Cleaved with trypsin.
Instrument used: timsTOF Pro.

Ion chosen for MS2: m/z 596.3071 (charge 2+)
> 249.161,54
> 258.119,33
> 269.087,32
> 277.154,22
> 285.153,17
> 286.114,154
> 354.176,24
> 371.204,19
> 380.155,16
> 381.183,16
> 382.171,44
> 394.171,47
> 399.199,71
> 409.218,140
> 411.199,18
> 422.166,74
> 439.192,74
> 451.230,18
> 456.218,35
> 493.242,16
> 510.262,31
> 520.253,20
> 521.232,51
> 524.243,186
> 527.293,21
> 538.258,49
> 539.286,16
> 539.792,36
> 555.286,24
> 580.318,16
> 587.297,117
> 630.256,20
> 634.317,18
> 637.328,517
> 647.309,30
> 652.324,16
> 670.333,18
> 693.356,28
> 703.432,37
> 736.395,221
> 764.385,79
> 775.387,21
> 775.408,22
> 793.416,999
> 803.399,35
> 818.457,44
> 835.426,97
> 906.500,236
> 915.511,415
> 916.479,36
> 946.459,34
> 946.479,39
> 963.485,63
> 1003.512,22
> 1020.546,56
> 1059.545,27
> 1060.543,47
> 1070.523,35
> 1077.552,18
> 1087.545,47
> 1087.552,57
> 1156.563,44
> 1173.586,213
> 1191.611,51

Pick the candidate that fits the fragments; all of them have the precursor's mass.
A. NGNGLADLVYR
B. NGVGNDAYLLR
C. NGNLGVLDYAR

The answer is NGNLGVLDYAR, option C.

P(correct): 99%
Interpreted peaks: 258.119 [a3], 269.087 [b3-NH3], 285.153 [int. GNL], 286.114 [b3], 371.204 [a4], 381.183 [b4-H2O], 382.171 [b4-NH3], 399.199 [b4], 409.218 [y3], 439.192 [b5-NH3], 456.218 [b5], 524.243 [y4], 527.293 [a6], 538.258 [b6-NH3], 539.286 [y10++], 555.286 [b6], 587.297 [parent-H2O++], 637.328 [y5], 736.395 [y6], 775.408 [y7-H2O], 793.416 [y7], 906.500 [y8], 946.459 [b9], 1003.512 [y9-NH3], 1020.546 [y9], 1059.545 [y10-H2O], 1060.543 [y10-NH3], 1191.611 [parent]
Looks chimeric with: LLQAANFDVAK (2+), giving 693.356 [y6], 764.385 [y7], 835.426 [y8], 963.485 [y9]